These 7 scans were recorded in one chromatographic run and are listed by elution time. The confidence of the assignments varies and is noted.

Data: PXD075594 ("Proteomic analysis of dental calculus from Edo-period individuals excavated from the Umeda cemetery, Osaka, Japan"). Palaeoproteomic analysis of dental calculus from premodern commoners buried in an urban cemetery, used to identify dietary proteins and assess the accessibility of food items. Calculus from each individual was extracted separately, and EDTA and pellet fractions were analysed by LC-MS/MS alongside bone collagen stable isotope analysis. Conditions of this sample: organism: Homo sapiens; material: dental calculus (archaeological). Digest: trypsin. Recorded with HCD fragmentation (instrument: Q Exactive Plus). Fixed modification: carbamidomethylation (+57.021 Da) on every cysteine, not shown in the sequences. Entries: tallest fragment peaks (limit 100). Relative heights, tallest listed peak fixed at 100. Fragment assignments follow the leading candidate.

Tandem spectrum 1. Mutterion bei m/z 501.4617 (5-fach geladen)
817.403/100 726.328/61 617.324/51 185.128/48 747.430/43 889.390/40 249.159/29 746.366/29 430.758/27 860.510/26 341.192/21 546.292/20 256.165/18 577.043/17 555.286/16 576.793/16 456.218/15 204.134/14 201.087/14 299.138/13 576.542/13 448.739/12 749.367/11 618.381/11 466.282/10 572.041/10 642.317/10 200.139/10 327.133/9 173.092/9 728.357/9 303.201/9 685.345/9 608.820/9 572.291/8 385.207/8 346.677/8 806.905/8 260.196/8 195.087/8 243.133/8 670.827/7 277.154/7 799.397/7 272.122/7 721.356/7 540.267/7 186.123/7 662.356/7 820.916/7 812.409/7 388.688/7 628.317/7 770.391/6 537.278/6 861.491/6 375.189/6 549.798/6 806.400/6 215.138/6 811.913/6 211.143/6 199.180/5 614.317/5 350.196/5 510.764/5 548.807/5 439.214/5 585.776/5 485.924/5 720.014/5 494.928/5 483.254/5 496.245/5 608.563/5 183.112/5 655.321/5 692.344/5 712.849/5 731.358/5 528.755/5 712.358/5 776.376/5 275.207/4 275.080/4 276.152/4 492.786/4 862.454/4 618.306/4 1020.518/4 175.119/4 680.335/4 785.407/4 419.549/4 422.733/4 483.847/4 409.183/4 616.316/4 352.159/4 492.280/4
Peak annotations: 204.134 -> y2, 341.192 -> y3, 456.218 -> y4, 555.286 -> y5, 692.344 -> y6, 346.677 -> y6^2, 749.367 -> y7, 375.189 -> y7^2, 862.454 -> y8, 1020.518 -> y10, 510.764 -> y10^2, 200.139 -> b2, 861.491 -> b7, 628.317 -> b10^2, 685.345 -> b11^2, 494.928 -> b12^3, 770.391 -> b13^2, 820.916 -> b14^2, 721.356 -> b19^3, 186.123 -> y2-18, 537.278 -> y5-18, 731.358 -> y7-18, 183.112 -> b2-17, 422.733 -> b7-17^2, 811.913 -> b14-18^2, 812.409 -> b14-17^2
Top candidate: AKFERTKPHCNIGTIGHVDHGK isolated at M+1, confident, 99%

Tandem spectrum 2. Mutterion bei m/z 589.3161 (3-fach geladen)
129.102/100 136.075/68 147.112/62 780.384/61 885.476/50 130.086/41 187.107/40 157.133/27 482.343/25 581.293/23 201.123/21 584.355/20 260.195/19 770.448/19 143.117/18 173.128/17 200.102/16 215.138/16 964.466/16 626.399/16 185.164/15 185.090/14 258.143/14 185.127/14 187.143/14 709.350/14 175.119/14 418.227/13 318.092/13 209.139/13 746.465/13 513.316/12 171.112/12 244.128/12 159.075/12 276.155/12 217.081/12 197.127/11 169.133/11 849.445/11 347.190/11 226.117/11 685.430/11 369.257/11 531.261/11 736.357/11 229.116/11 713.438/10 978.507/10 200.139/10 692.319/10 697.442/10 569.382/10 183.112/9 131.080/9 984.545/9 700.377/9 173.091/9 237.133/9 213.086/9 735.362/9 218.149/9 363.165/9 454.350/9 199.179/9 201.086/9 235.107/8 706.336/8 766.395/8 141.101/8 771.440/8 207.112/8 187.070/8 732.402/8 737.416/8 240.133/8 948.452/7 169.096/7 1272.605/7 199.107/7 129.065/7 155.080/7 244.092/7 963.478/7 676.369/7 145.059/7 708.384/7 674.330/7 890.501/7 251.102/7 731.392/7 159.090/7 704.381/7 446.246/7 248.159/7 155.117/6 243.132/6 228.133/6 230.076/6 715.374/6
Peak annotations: 147.112 -> y1, 276.155 -> y2, 347.190 -> y3, 418.227 -> y4, 581.293 -> y5, 709.350 -> y6, 780.384 -> y7, 369.257 -> b3, 482.343 -> b4, 569.382 -> b5, 626.399 -> b6, 713.438 -> b7, 770.448 -> b8, 885.476 -> b9, 984.545 -> b10, 129.102 -> y1-18, 130.086 -> y1-17, 258.143 -> y2-18, 692.319 -> y6-17, 700.377 -> b14-18^2, 454.350 -> a4, 685.430 -> a7, 363.165 -> AQY internal, 136.075 -> imm(Y)
Top candidate: RVLISGSGN[Deamidated]VAQYAAEK isolated at M+2, probable, 90%

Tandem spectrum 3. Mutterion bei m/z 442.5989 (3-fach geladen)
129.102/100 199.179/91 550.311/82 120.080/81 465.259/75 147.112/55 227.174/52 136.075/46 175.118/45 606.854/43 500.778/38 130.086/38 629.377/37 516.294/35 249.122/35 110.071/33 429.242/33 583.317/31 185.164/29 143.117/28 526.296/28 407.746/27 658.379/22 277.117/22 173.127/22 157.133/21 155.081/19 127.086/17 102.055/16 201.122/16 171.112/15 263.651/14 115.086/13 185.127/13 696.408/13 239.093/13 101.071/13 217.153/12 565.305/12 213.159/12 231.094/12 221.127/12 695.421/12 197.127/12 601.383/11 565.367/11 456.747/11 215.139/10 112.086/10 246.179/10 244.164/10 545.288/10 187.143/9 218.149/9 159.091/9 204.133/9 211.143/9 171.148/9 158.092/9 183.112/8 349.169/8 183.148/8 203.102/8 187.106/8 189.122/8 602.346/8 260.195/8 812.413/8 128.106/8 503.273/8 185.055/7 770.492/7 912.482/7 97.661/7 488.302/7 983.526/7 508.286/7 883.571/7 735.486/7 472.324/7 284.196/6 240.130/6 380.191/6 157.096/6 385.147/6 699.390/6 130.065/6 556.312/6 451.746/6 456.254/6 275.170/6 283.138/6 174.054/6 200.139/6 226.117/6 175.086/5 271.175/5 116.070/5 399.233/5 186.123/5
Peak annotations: 147.112 -> y1, 204.133 -> y2, 275.170 -> y3, 429.242 -> y5, 526.296 -> y6, 263.651 -> y6^2, 583.317 -> y7, 516.294 -> b4, 629.377 -> b5, 129.102 -> y1-18, 130.086 -> y1-17, 186.123 -> y2-18, 187.106 -> y2-17, 735.486 -> b7-64, 488.302 -> a4, 601.383 -> a5, 112.086 -> imm(R-17)
Top candidate: M[Oxidation]RLVLLGPPGAGK isolated at M+1, confident, 99%

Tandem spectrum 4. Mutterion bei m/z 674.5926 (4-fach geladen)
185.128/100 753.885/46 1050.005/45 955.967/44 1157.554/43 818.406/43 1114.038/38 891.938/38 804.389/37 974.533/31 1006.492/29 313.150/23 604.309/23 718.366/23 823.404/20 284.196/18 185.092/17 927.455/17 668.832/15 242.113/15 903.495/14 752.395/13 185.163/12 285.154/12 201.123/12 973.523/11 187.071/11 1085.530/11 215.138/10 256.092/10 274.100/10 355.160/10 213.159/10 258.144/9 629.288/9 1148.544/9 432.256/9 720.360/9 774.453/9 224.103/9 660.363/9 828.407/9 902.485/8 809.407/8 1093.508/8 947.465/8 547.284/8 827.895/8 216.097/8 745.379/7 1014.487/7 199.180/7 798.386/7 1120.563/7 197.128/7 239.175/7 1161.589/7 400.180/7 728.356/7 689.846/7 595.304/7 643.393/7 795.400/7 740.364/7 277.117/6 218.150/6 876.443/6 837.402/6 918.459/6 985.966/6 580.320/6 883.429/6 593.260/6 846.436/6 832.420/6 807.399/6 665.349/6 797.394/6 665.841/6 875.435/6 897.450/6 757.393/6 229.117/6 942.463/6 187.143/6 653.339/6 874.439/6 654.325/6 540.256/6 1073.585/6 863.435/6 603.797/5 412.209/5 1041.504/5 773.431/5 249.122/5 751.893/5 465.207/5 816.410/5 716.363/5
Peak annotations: 580.320 -> y5, 823.404 -> y8, 412.209 -> y8^2, 604.309 -> y11^2, 668.832 -> y12^2, 718.366 -> y13^2, 753.885 -> y14^2, 818.406 -> y15^2, 891.938 -> y16^2, 927.455 -> y17^2, 955.967 -> y18^2, 1006.492 -> y19^2, 1050.005 -> y20^2, 1085.530 -> y21^2, 1114.038 -> y22^2, 1157.554 -> y23^2, 804.389 -> y24^3, 185.128 -> b2, 284.196 -> b3, 595.304 -> y11-18^2, 809.407 -> y15-18^2, 883.429 -> y16-17^2, 918.459 -> y17-18^2, 1041.504 -> y20-17^2, 1148.544 -> y23-18^2, 185.092 -> PS internal, 185.163 -> IV-28 internal, 187.071 -> GE internal, 197.128 -> VP internal, 201.123 -> VE-28 internal, 213.159 -> IV internal, 216.097 -> SGA internal, 224.103 -> PSG-18 internal, 229.117 -> VE internal, 242.113 -> PSG internal, 249.122 -> FE-28 internal, 277.117 -> FE internal, 313.150 -> PSGA internal, 400.180 -> PSGAS internal
Top candidate: AIVPSGASTGAFEAVELRDGGERYGGK isolated at M+1, confident, 99%

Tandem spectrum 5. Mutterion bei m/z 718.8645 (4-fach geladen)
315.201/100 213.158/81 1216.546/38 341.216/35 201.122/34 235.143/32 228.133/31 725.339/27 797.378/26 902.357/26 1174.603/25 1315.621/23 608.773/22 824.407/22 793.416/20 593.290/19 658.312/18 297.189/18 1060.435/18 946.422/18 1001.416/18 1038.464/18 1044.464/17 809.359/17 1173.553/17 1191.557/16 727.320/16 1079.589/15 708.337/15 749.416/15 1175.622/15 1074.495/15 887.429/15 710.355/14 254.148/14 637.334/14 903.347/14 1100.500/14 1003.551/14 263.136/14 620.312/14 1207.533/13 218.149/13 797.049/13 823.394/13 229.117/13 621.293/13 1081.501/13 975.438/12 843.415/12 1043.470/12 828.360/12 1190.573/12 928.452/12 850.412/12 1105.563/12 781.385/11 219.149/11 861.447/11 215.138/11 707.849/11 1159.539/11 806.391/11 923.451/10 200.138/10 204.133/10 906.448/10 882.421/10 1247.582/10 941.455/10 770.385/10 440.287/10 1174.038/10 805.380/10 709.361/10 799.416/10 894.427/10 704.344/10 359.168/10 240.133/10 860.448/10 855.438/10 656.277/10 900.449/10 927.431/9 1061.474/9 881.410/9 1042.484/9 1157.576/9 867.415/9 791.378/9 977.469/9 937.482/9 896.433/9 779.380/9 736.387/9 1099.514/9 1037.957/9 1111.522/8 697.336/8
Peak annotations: 218.149 -> y2, 315.201 -> y3, 593.290 -> y5, 809.359 -> y7, 946.422 -> y8, 1159.539 -> y10, 1216.546 -> y11, 608.773 -> y11^2, 1315.621 -> y12, 658.312 -> y12^2, 707.849 -> y13^2, 781.385 -> y14^2, 867.415 -> y16^2, 797.049 -> y22^3, 887.429 -> y25^3, 213.158 -> b2, 200.138 -> y2-18, 201.122 -> y2-17, 297.189 -> y3-18, 823.394 -> y15-17^2, 1037.957 -> y19-18^2, 1038.464 -> y19-17^2, 240.133 -> APA internal, 797.378 -> y22^3 iso1
Top candidate: VIISAPAKN[Deamidated]EDATFVVGVNHTDYDPAK, likely, 75%; VIISAPAKNEDATFVVGVNHTDYDPAK isolated at M+1, unlikely, 5%; other, unlikely, 20%

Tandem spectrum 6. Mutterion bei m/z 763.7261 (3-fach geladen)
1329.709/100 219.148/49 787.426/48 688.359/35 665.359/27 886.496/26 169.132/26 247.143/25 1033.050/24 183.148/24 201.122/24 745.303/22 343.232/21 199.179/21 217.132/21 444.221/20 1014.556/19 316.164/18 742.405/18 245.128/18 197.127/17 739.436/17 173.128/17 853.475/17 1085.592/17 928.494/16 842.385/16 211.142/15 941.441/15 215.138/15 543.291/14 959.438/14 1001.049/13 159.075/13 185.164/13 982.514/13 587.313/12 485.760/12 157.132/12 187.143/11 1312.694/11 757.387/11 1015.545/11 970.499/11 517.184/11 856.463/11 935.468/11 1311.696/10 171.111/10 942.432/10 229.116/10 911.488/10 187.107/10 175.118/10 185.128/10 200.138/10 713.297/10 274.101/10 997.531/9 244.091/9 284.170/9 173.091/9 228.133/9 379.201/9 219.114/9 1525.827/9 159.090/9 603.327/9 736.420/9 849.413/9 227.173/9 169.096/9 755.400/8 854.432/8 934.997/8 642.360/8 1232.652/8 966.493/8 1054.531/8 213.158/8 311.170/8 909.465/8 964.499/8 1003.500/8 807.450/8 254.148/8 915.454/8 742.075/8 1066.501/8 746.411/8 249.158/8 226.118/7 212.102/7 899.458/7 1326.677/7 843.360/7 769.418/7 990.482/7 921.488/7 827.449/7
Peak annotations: 284.170 -> y2, 587.313 -> y5, 688.359 -> y6, 787.426 -> y7, 886.496 -> y8, 1014.556 -> y9, 1085.592 -> y10, 1232.652 -> y11, 1329.709 -> y12, 665.359 -> y12^2, 1525.827 -> y14, 247.143 -> b2, 959.438 -> b9, 769.418 -> y7-18, 997.531 -> y9-17, 1311.696 -> y12-18, 1312.694 -> y12-17, 745.303 -> b7-18, 941.441 -> b9-18, 219.148 -> a2, 757.387 -> precursor-18^3, 274.101 -> TGN[Deamidated] internal, 311.170 -> NPV internal, 316.164 -> PFA internal, 444.221 -> PFAQ internal, 543.291 -> PFAQV internal, 642.360 -> PFAQVV internal
Top candidate: VFTGN[Deamidated]ENPVPFAQVVTTTTHK isolated at M+1, unlikely, 35%; VFTGNEN[Deamidated]PVPFAQVVTTTTHK isolated at M+1, unlikely, 30%; VFTGNENPVPFAQVVTTTTHK isolated at M+2, unlikely, 20%

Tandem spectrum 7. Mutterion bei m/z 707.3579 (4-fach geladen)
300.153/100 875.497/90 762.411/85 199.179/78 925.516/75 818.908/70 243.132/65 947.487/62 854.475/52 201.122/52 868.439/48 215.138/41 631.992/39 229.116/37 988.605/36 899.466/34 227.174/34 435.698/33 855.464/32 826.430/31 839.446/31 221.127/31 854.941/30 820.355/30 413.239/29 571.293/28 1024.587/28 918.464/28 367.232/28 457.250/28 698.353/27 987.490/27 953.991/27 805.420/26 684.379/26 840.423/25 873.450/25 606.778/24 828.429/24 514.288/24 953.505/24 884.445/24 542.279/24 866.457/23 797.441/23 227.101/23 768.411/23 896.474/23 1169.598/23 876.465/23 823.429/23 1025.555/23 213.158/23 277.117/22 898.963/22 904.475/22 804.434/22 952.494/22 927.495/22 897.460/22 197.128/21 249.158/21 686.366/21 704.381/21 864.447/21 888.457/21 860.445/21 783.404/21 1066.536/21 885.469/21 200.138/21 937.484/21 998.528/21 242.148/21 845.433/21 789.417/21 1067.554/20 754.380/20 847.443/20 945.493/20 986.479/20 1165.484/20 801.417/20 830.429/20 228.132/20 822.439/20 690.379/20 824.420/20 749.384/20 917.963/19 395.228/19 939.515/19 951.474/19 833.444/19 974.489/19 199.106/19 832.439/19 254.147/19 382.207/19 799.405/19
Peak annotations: -
Top candidate: no peptide assigned